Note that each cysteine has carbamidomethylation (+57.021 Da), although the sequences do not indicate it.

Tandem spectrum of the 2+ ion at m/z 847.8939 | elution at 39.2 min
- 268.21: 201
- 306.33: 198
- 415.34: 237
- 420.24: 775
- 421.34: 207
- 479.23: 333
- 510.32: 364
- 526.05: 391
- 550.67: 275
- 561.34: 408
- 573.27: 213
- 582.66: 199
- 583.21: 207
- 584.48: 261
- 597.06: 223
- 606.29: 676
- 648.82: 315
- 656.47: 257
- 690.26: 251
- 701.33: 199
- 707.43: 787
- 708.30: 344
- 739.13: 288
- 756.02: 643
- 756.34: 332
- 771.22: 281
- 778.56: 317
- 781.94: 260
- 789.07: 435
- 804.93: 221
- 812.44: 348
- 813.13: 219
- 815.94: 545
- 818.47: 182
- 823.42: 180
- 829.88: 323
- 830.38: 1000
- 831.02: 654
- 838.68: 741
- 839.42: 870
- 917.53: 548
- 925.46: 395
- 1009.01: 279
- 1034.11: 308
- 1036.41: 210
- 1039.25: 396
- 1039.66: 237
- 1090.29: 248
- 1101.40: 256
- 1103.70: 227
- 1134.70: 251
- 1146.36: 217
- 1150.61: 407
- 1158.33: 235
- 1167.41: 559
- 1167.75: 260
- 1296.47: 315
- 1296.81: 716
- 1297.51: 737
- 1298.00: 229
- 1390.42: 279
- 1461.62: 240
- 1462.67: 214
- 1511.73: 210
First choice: IATLEQNM[+15.9949]ATGEDASK - 0.99
Calculated mass: 1693.7829 Da
Error: -5.7 ppm
Matched intensity: 42%
Cleavages seen: 12 of 15
Protein: Sec1-like protein (AB1Y20_000015, A0AB34K790)
Stretches of unproven order: I1-A2, T3-L4, S15-K16
Fragment ions: 268.21 b3-H2O, 420.24 y4, 421.34 y4 isotope, 510.32 b5-H2O, 584.48 y11++, 606.29 y6, 648.82 y12++, 656.47 b6, 690.26 y7-NH3, 707.43 y7, 708.30 y7 isotope, 756.02 y14++, 778.56 y8, 838.68 parent-H2O++, 917.53 b8, 925.46 y9, 1039.25 y10, 1146.36 b11, 1167.41 y11, 1296.81 y12, 1390.42 b13, 1461.62 b14, 1462.67 b14 isotope

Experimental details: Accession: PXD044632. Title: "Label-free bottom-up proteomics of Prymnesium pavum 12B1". The sample was taken from Prymnesium parvum. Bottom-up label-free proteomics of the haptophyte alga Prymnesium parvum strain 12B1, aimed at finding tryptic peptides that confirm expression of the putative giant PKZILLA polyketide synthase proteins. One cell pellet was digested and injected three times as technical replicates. The digest was prepared with trypsin. Data were collected with CID fragmentation on Orbitrap Fusion. Fragment tolerance: 0.5 m/z.